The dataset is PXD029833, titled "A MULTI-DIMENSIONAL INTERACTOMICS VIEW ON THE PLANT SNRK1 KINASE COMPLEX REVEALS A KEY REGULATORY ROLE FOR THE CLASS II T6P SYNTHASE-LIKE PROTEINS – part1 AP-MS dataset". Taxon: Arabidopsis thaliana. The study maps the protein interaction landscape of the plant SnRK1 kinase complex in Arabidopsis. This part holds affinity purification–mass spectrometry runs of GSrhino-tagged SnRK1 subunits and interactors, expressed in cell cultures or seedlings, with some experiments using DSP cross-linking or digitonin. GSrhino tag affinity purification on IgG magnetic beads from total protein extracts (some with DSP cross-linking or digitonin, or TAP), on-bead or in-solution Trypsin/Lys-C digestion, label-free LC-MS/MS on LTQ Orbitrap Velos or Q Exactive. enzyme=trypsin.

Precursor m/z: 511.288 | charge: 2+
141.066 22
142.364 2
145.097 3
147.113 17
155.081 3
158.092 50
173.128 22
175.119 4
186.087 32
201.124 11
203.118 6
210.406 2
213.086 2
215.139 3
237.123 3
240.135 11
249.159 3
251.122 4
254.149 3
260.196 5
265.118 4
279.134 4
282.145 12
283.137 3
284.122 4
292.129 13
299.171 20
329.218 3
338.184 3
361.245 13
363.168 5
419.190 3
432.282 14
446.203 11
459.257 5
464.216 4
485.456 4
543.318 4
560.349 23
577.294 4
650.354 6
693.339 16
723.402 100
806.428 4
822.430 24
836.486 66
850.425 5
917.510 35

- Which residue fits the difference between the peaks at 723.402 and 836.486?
  Gap 113.084: leucine or isoleucine (L/I), residue mass 113.084.

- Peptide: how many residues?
  A total of 9 residues.

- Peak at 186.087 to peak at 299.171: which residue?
  Peak-to-peak difference 113.084; matches leucine or isoleucine (L/I), residue mass 113.084.

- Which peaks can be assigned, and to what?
  147.113: y1 +K | 260.196: y2 +I | 361.245: y3 +T | 432.282: y4 +A | 723.402: y6 +YQ | 836.486: y7 +L | 186.087: b2 +NA | 299.171: b3 +L | 543.318: y5-NH3 | 282.145: b3-NH3 | 158.092: a2 | 215.139: int(TI) | 292.129: int(YQ) | 363.168: int(YQA) | 464.216: int(YQAT)

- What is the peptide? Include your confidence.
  {"NALYQATIK": 0.99}

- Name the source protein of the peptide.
  26S proteasome non-ATPase regulatory subunit 6 homolog (RPN7, Q93Y35), residues 361 to 369.